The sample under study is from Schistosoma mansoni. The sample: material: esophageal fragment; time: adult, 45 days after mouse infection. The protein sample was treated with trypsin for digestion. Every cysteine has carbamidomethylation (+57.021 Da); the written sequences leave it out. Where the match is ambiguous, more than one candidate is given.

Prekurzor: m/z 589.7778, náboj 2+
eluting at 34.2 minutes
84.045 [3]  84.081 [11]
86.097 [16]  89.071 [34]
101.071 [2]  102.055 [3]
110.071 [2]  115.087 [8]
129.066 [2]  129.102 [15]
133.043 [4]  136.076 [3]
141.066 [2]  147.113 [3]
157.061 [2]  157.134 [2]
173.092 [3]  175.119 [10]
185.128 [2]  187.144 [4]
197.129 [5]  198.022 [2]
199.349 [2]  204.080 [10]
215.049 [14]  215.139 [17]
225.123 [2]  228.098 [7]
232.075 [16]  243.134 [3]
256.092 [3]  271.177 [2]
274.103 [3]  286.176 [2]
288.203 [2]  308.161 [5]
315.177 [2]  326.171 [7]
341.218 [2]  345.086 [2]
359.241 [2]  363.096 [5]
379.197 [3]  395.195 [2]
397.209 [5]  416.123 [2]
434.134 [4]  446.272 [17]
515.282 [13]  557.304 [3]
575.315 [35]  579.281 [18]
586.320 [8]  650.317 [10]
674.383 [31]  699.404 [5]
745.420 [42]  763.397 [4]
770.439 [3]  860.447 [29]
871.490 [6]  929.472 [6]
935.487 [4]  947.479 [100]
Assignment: ACSDAVESALR
Estimated probability: 99%
PTMs: only the fixed ones; Monoisotopic mass: 1177.5397 Da; Error: +1.1 ppm; Explained intensity: 59%; Source protein: Sh3 domain grb2-like protein B1 (Endophilin B1) (G4V6X1); Location: 236-246; Neutral mass: 1177.541 Da; Residues the ladder does not order: A1-C2
Interpreted peaks: imm(E-H2O) = 84.045, imm(L/I) = 86.097, imm(E) = 102.055, imm(C(cam)) = 133.043, AL-CO internal = 157.134, y1+ = 175.119, AL internal = 185.128, a2+ = 204.080, b2+ = 232.075, SDA-H2O internal = 256.092, y2-NH3+ = 271.177, SDA internal = 274.103, y2+ = 288.203, CSD-H2O internal = 345.086, y3+ = 359.241, CSD internal = 363.096, b4-H2O+ = 416.123, b4+ = 434.134, y4+ = 446.272, y5-H2O+ = 557.304, y5+ = 575.315, y6+ = 674.383, y7+ = 745.420, y8+ = 860.447, y9-H2O+ = 929.472, y9+ = 947.479